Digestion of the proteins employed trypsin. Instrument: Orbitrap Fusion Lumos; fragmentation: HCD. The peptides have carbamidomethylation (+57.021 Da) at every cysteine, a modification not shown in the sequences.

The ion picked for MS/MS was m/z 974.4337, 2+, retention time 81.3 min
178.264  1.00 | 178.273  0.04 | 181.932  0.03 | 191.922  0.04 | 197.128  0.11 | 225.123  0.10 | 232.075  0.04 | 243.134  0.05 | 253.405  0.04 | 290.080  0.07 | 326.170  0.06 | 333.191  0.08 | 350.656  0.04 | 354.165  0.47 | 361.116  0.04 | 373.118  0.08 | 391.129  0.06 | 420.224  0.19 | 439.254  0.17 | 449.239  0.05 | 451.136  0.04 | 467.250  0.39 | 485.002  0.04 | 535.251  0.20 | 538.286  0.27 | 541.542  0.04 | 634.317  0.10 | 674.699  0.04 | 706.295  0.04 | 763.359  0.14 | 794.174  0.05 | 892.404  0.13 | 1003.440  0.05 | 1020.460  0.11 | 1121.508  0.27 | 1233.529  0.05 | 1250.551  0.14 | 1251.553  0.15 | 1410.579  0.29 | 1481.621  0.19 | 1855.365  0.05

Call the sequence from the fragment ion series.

Precursor: m/z 974.4337; charge: 2+; neutral mass: 1946.853 Da.

y series | from C-terminus | start H2O + H+ (19.018):
y2 333.191: +314.173 = tentatively K + W, order unknown
y3 420.224: +87.033 = S
y4 535.251: +115.027 = D
y5 634.317: +99.066 = V
y6 763.359: +129.042 = E
y7 892.404: +129.045 = E
y8 1020.460: +128.056 = Q
y9 1121.508: +101.048 = T
y10 1250.551: +129.043 = E
y11 1410.579: +160.028 = C(+57.02)
y12 1481.621: +71.042 = A
Interval from the last y ion to the full peptide (MH+): 466.24 = an unassigned stretch

Reading the b ions from the N-terminus, with a proton (1.007) as the start:
b 225.123: +224.116 = an unassigned stretch
b 354.165: +129.042 = E
b 467.250: +113.085 = L/I
b 538.286: +71.036 = A

From these steps alone: [gap 224.116]ELACETQEEVDS[gap 314.173]. Any L could be I.

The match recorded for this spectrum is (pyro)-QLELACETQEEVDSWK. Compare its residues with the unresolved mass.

- (pyro)-QL: calculated 224.116, observed 224.116
- WK: calculated 314.174, observed 314.173
The peptide's calculated mass is 1946.857 Da.

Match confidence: 0.99
Fragment assignments: 333.191 = y2, 420.224 = y3, 535.251 = y4, 634.317 = y5, 763.359 = y6, 892.404 = y7, 1020.460 = y8, 1121.508 = y9, 1250.551 = y10, 1410.579 = y11, 1481.621 = y12, 225.123 = b2, 354.165 = b3, 467.250 = b4, 538.286 = b5, 1003.440 = y8-NH3, 1233.529 = y10-NH3, 449.239 = b4-H2O, 197.128 = a2, 326.170 = a3, 439.254 = a4, 232.075 = int AC, 243.134 = int LE, 290.080 = int CE, 361.116 = int ACE, 373.118 = int CET-H2O, 391.129 = int CET, 1251.553 = y10 13C